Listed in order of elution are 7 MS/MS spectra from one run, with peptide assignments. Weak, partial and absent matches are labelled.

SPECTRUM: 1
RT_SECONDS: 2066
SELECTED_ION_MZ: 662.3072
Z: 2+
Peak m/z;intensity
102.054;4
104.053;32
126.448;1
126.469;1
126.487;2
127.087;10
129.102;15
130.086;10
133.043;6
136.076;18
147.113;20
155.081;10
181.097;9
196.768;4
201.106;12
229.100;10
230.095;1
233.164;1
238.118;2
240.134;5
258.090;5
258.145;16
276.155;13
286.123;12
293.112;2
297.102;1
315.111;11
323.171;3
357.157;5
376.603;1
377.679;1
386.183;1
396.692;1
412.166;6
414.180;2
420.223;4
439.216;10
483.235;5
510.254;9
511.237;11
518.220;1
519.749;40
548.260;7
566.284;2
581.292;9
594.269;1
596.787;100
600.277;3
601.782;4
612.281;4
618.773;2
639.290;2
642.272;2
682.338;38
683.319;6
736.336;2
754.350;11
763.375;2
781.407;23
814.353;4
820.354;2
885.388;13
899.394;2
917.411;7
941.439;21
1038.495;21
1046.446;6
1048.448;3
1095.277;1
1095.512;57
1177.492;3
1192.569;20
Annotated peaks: 102.054 E immonium, 104.053 M immonium, 127.087 internal-PG-CO, 129.102 y1-H2O, 130.086 y1-NH3, 133.043 C(cam) immonium, 136.076 Y immonium, 147.113 y1, 155.081 internal-PG, 201.106 a2, 229.100 b2, 230.095 internal-PC[+57.0215]-CO, 258.090 internal-PC[+57.0215], 258.145 y2-H2O, 276.155 y2, 286.123 b3, 293.112 internal-YE, 315.111 internal-GPC[+57.0215], 357.157 internal-PC[+57.0215]V, 412.166 internal-PGPC[+57.0215], 414.180 internal-GPC[+57.0215]V, 439.216 y3, 510.254 y4, 511.237 y9-NH3(2+), 519.749 y9(2+), 548.260 y10(2+), 581.292 y5, 596.787 y11(2+), 600.277 internal-PC[+57.0215]VTAA, 612.281 internal-PGPC[+57.0215]VT, 642.272 b6, 682.338 y6, 781.407 y7, 814.353 b8, 885.388 b9, 941.439 y8, 1038.495 y9, 1048.448 b10, 1095.512 y10, 1177.492 b11, 1192.569 y11
Best hit: MPGPC[+57.0215]VTAAYEK
How sure: 99%
From protein: adenine phosphoribosyltransferase (SMACR_04987, A0A8S8ZF45) | Position in protein: 137-148 | Order not fixed by the main ion series: none

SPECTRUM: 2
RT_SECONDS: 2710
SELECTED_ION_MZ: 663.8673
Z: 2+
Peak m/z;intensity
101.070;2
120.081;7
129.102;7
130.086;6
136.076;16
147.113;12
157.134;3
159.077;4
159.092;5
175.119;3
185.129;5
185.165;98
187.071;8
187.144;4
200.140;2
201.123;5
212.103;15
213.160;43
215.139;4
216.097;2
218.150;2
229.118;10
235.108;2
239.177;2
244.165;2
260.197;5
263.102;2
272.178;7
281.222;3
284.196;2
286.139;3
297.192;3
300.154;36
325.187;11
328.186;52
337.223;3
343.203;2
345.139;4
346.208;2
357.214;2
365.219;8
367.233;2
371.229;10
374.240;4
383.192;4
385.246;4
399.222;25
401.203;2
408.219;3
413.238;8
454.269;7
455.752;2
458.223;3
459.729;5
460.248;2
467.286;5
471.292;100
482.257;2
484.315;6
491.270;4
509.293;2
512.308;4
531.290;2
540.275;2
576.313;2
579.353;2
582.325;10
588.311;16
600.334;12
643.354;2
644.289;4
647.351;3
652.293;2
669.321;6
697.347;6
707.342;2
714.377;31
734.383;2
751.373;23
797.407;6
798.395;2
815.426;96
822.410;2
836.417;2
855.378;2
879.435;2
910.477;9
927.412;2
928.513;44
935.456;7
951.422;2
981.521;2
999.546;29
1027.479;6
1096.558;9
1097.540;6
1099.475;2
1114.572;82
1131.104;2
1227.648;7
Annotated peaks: 129.102 y1-H2O, 130.086 y1-NH3, 147.113 y1, 157.134 internal-AL-CO, 159.077 internal-DA-CO, 185.129 internal-AL, 185.165 a2, 187.071 internal-DA, 187.144 internal-LT-CO, 201.123 internal-LD-CO, 212.103 internal-PN, 213.160 b2, 215.139 internal-LT, 216.097 internal-TN, 229.118 internal-LD, 260.197 y2, 300.154 internal-LDA, 325.187 internal-PNI, 328.186 b3, 345.139 internal-TNE, 357.214 y3-NH3, 371.229 a4, 374.240 y3, 399.222 b4, 401.203 internal-DALT, 408.219 y7(2+), 413.238 internal-LDAL, 454.269 y4-NH3, 455.752 y8-H2O(2+), 458.223 internal-LTNE, 471.292 y4, 484.315 a5, 491.270 y9-H2O(2+), 512.308 b5, 582.325 y5-H2O, 600.334 y5, 697.347 y6-NH3, 714.377 y6, 797.407 y7-H2O, 798.395 y7-NH3, 815.426 y7, 928.513 y8, 999.546 y9, 1096.558 y10-H2O, 1097.540 y10-NH3, 1114.572 y10, 1227.648 y11
Best hit: VLDALTNEPNIK
How sure: 99%
From protein: histidinol-phosphate transaminase (SMACR_00990, A0A8S8ZLS9) | Position in protein: 167-178 | Order not fixed by the main ion series: none

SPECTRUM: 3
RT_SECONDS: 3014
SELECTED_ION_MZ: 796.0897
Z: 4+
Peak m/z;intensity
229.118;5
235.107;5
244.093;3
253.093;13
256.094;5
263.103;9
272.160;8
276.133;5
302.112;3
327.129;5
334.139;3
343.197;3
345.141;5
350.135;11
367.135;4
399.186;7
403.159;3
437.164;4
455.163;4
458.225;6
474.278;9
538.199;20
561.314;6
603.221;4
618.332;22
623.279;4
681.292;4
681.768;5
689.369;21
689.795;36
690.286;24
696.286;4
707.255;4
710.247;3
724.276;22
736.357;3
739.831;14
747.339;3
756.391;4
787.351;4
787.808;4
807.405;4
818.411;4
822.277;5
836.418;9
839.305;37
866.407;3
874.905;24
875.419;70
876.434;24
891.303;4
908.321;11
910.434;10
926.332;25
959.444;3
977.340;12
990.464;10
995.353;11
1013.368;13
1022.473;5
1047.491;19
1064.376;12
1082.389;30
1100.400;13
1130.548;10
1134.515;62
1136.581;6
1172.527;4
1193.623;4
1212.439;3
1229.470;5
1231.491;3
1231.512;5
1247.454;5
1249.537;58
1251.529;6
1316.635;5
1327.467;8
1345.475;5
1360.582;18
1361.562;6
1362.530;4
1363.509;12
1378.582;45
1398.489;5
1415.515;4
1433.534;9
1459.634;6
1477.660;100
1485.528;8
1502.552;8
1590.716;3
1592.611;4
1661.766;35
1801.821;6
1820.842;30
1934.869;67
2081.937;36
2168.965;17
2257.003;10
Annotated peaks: 229.118 internal-VE, 235.107 internal-SF, 253.093 b2, 263.103 internal-FD, 272.160 internal-SAL, 302.112 internal-WD, 334.139 internal-FDA, 343.197 internal-ASAL, 345.141 internal-DASA, 350.135 internal-SFD, 367.135 b3, 437.164 internal-SSFD, 455.163 b8-NH3(2+), 474.278 y5, 538.199 b5, 561.314 y6, 618.332 y7, 689.369 y8, 689.795 y15(2+), 696.286 a6, 707.255 b6-NH3, 724.276 b6, 787.351 y17-NH3(2+), 818.411 y9, 822.277 b7-NH3, 839.305 b7, 874.905 y19(2+), 908.321 b8-H2O, 926.332 b8, 990.464 y11, 995.353 b9-H2O, 1013.368 b9, 1047.491 y12, 1082.389 b10-H2O, 1100.400 b10, 1134.515 y13, 1229.470 b11-H2O, 1249.537 y14, 1345.475 b12-NH3, 1360.582 y15-H2O, 1361.562 y15-NH3, 1378.582 y15, 1415.515 b13-H2O, 1433.534 b13, 1459.634 y16-H2O, 1477.660 y16, 1502.552 b14-H2O, 1661.766 y18, 1801.821 y20-H2O, 1934.869 y21, 2081.937 y22, 2168.965 y23
Best hit: DHNGNWDSSSFDASALVEDSGDGEAGSGGGRK
How sure: 95%
From protein: RanBD1 domain-containing protein (SMACR_01674, A0A8S9A463) | Position in protein: 400-431 | Order not fixed by the main ion series: D1-H2, G4-N5, D12-A13, A15-L16, D22-G23, G28-K32

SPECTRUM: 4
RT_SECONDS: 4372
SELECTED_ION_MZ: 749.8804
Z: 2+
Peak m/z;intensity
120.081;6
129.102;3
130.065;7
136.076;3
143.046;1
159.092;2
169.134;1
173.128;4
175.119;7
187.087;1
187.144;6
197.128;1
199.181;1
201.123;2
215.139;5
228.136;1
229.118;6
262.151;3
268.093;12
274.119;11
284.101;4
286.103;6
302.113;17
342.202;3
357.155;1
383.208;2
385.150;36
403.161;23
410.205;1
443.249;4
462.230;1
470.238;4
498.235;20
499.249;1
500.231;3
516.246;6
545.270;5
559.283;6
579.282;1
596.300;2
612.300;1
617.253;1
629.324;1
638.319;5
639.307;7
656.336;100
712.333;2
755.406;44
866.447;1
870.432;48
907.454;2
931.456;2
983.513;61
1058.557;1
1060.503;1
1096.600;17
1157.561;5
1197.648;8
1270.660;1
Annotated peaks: 159.092 W immonium, 169.134 internal-VP-CO, 175.119 y1, 187.144 internal-TI-CO, 197.128 internal-VP, 201.123 internal-ID-CO, 215.139 internal-TI, 229.118 internal-ID, 274.119 a2, 284.101 b2-H2O, 302.113 b2, 342.202 internal-IID, 385.150 b3-H2O, 403.161 b3, 443.249 internal-TIID, 462.230 y4, 498.235 b4-H2O, 516.246 b4, 559.283 y5, 629.324 b5, 638.319 y6-H2O, 639.307 y6-NH3, 656.336 y6, 755.406 y7, 870.432 y8, 983.513 y9, 1096.600 y10, 1197.648 y11
Best hit: DWTIIDVPPGTER
How sure: 99%
From protein: DUF8035 domain-containing protein (SMACR_01312, A0A8S8ZXL7) | Position in protein: 347-359 | Order not fixed by the main ion series: D1-W2, G10-E12

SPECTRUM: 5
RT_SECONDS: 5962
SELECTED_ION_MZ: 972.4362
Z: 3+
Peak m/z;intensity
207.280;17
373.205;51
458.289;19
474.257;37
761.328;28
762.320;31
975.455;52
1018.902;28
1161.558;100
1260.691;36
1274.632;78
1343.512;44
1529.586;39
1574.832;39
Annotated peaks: 373.205 y3, 474.257 y4, 761.328 y7, 975.455 y9, 1343.512 b14, 1529.586 b15
Best hit: GGPGGSEEGEEDLEWIINATIDGDTPEK
How sure: 60%

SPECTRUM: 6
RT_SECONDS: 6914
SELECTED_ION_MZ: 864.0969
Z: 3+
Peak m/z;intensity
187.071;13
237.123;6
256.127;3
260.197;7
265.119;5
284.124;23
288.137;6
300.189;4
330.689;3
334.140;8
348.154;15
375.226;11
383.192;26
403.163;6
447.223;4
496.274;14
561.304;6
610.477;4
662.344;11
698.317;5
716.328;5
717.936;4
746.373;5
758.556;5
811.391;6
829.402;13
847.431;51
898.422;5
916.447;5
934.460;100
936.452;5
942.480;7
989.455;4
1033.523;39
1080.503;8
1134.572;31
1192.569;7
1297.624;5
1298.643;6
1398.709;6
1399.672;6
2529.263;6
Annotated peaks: 187.071 b2, 237.123 internal-TY-CO, 260.197 y2, 265.119 internal-TY, 284.124 internal-PGE, 300.189 internal-VIS, 334.140 b3, 375.226 y3, 383.192 internal-PGEV, 403.163 internal-TWD, 496.274 internal-PGEVI, 561.304 y4, 662.344 y5, 698.317 b7-H2O, 716.328 b7, 811.391 b8-H2O, 829.402 b8, 847.431 y7, 898.422 b9-H2O, 916.447 b9, 934.460 y8, 1033.523 y9, 1134.572 y10, 1192.569 b11, 1297.624 y11, 1398.709 y12
Best hit: EGFPGEVISYITYTVSGQTWDIK
How sure: 99%
From protein: Aldose 1-epimerase (SMACR_06243, A0A8S8ZRD0) | Position in protein: 203-225 | Order not fixed by the main ion series: E1-G2, P4-V7, Y10-I11, G17-Q18, I22-K23

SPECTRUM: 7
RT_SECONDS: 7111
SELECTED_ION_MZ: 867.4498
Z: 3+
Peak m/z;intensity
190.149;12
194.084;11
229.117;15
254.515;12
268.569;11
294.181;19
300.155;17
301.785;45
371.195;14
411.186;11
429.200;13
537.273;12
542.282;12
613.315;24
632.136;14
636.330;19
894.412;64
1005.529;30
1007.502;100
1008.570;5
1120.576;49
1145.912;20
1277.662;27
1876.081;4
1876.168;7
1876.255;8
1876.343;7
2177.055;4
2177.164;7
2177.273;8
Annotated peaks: 229.117 internal-LD, 294.181 y2, 300.155 internal-ALD, 411.186 b4-H2O, 429.200 b4, 537.273 y4, 542.282 b5, 613.315 b6, 636.330 y5, 894.412 y7, 1007.502 y8, 1120.576 y9
Best hit: EALDLAPTPDTSLGVILEEVQDFK
How sure: 90%
From protein: Dynein heavy chain, cytoplasmic (SMACR_00761, A0A8S9A2I0) | Position in protein: 1349-1372 | Order not fixed by the main ion series: E1-D4, P7-V15, Q21-D22, F23-K24

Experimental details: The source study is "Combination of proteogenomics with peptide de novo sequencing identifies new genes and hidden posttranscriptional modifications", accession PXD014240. Origin (species): Sordaria macrospora. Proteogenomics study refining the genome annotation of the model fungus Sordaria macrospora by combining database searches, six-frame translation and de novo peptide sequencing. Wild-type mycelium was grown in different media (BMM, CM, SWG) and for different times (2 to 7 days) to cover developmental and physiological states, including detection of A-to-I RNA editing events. Sample conditions: strain: R19027 (wild type); genotype: wild type; genome: PRJNA391581; material: mycelium; time: 7 days; medium: BMM liquid medium; method: trypsin digestion, pH 8. The peptides come from proteins digested with trypsin.